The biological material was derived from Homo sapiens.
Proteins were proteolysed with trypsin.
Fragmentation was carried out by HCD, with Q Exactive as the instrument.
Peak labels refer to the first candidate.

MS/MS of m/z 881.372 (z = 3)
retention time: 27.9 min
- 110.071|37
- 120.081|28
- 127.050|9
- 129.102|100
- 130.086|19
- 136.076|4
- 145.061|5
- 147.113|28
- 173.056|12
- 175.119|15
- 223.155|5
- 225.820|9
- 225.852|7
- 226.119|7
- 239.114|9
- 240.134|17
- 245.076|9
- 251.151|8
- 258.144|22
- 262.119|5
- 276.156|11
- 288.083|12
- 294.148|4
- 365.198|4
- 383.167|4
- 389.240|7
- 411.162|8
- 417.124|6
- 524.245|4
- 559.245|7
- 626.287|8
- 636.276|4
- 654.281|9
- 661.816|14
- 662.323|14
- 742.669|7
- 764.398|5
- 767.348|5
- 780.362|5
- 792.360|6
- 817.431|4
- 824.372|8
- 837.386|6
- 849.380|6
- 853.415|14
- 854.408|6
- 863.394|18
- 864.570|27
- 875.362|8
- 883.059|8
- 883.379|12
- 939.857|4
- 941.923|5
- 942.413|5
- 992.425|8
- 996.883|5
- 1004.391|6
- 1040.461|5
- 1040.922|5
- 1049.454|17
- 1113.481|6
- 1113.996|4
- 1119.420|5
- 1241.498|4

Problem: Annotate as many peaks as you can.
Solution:
- y1 +K, 147.113
- y2 +E, 276.156
- y3 +L, 389.240
- y6 +NFN, 764.398
- y11^2, 661.816
- y16^2, 941.923
- y17^2 +T, 992.425
- y18^2 +N, 1049.454
- y19^2 +K, 1113.481
- b2 +GD, 173.056
- b3 +D, 288.083
- b4 +E, 417.124
- b17^2, 939.857
- b18^2 +N, 996.883
- y1-H2O, 129.102
- y1-NH3, 130.086
- y2-H2O, 258.144
- y18-H2O^2, 1040.461
- y18-NH3^2, 1040.922
- a2, 145.061
- prec-H2O^3, 875.362
- immonium F, 120.081
- y11^2 iso1, 662.323

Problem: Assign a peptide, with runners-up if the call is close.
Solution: GDDEKNTDNSEDSRAEDNFNLEK 0.99

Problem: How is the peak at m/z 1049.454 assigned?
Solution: m/z 1049.454 is assigned as y18^2, that is, the last 18 residues (NTDNSEDSRAEDNFNLEK), charge 2+.